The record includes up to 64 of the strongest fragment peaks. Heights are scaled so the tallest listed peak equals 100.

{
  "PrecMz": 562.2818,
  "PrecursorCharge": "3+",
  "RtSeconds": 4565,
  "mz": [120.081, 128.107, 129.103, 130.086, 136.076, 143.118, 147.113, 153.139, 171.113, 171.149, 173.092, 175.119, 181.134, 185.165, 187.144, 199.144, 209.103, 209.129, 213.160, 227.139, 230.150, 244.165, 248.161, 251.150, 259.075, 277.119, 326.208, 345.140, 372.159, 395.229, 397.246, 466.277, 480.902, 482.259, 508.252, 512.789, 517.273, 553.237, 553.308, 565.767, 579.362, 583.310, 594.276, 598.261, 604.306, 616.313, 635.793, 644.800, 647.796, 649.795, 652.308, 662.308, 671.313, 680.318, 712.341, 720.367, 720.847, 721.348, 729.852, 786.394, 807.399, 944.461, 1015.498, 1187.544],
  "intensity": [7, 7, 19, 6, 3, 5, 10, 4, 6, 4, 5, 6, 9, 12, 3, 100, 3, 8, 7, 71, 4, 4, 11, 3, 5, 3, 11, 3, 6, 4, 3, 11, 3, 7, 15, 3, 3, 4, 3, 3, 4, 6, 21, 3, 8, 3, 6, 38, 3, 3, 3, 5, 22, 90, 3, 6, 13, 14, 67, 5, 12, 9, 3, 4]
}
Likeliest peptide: (+42.01)-ALVATGDAHSHTSFTK (medium)
Ion assignments: F immonium 120.081; y1-H2O 129.103; y1-NH3 130.086; VA-CO internal 143.118; y1 147.113; VA internal 171.113; AT internal 173.092; LV-CO internal 185.165; a2 199.144; AH internal 209.103; b2-H2O 209.129; LV internal 213.160; b2 227.139; y2-H2O 230.150; y2 248.161; b3 326.208; ATGD internal 345.140; y3 395.229; b4 397.246; y4 482.259; y9++ 508.252; y10++ 565.767; y5 583.310; y11++ 594.276; y12-H2O++ 635.793; y12++ 644.800; y13-H2O++ 671.313; y13++ 680.318; y6 720.367; y14-H2O++ 720.847; y14-H2O++ isotope 721.348; y14++ 729.852; y15++ 786.394; y7 807.399; y8 944.461; y9 1015.498; y11 1187.544

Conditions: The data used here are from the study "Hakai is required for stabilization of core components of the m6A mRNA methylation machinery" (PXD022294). The analysed material came from Drosophila melanogaster. Sample details: strain: S2R+; material: cells; genotype: control knockdown (lacZ dsRNA). Cleavage enzyme: trypsin. The instrument in this experiment was Q Exactive Plus; ions were fragmented by HCD.